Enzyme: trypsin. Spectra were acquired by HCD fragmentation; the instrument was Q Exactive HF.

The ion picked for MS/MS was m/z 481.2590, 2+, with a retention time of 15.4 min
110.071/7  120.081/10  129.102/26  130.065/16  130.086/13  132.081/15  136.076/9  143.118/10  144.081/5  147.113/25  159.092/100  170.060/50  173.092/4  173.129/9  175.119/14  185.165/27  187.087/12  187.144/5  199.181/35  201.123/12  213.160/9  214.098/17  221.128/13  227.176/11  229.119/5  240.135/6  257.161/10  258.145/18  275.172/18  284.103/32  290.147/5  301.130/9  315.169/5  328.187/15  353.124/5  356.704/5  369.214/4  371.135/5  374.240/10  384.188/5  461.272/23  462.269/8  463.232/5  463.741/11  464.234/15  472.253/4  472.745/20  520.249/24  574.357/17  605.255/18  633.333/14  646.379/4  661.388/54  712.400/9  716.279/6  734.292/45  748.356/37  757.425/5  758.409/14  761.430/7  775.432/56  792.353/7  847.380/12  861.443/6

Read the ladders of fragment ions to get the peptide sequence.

Since the precursor at m/z 481.2590 has charge 2+, its neutral mass is 960.503 Da.

y ladder, starting at 19.018 for water plus a proton, read from the C-terminus:
y1 147.113: +128.095 = K
y2 275.172: +128.059 = Q
y3 374.240: +99.068 = V
y4 461.272: +87.032 = S
y5 574.357: +113.085 = L/I
y6 661.388: +87.031 = S
y7 775.432: +114.044 = N
Gap between the last y ion and the whole peptide (MH+): 186.08 = W

Calculated mass 960.503 Da; matched peptide WNSLSVQK. The mass differences alone cannot distinguish L from I.

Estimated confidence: 99%
Annotated peaks:
| m/z | ion |
|---|---|
| 159.09 | immonium W |
| 775.43 | y7 |
| 661.39 | y6 |
| 284.10 | b2-NH3 |
| 129.10 | y1-H2O |
| 147.11 | y1 |
| 461.27 | y4 |
| 472.75 | precursor-NH3²⁺ |
| 275.17 | y2 |
| 258.15 | y2-NH3 |
| 574.36 | y5 |
| 758.41 | y7-NH3 |
| 130.09 | y1-NH3 |
| 201.12 | internal SL |
| 374.24 | y3 |
| 257.16 | y2-H2O |
| 301.13 | b2 |
| 173.13 | internal SL-CO |
| 757.43 | y7-H2O |
| 315.17 | internal NSL |
| 371.14 | b3-NH3 |
| 472.25 | precursor-H2O²⁺ |